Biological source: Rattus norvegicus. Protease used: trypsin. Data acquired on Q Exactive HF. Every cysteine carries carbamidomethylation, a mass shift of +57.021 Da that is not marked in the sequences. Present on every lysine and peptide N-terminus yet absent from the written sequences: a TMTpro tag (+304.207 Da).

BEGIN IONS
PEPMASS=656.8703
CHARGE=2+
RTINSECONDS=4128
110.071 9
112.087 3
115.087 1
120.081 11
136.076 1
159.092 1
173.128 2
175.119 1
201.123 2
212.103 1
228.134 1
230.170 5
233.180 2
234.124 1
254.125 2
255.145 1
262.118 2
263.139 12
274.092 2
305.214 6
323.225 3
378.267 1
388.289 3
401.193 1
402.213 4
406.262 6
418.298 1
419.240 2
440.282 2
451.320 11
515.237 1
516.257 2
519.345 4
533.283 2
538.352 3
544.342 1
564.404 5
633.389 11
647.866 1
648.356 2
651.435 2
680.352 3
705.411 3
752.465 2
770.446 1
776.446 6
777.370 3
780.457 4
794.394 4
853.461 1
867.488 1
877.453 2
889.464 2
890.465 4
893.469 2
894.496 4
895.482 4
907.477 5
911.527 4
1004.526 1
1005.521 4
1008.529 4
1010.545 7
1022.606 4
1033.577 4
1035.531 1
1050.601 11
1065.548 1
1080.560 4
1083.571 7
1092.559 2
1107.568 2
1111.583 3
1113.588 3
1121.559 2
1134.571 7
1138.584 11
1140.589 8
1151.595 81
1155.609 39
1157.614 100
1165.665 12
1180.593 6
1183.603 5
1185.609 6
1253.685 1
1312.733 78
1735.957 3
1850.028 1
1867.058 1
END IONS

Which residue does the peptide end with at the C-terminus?
F, phenylalanine.

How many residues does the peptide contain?
A total of 8 residues.

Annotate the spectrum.
263.139 -> y(2) | 419.240 -> y(3) | 533.283 -> y(4) | 680.352 -> y(5) | 794.394 -> y(6) | 907.477 -> y(7) | 406.262 -> b(1) | 519.345 -> b(2) | 633.389 -> b(3) | 780.457 -> b(4) | 894.496 -> b(5) | 1050.601 -> b(6) | 402.213 -> y(3)-NH3 | 516.257 -> y(4)-NH3 | 777.370 -> y(6)-NH3 | 1033.577 -> b(6)-NH3 | 378.267 -> a(1) | 752.465 -> a(4) | 1022.606 -> a(6) | 647.866 -> precursor-H2O++ | 648.356 -> precursor-NH3++ | 1312.733 -> precursor | 112.087 -> R-NH3 immonium | 120.081 -> F immonium | 305.214 -> cleaved tag

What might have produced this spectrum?
TLNFNRPF (prob. 0.99)

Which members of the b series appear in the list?
b1, b2, b3, b4, b5 and b6.

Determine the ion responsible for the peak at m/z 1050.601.
Peak m/z 1050.601 -> b(6): the first 6 residues (TLNFNR), charge 1+.

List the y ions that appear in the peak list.
y2, y3, y4, y5, y6 and y7.

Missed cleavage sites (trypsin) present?
Zero.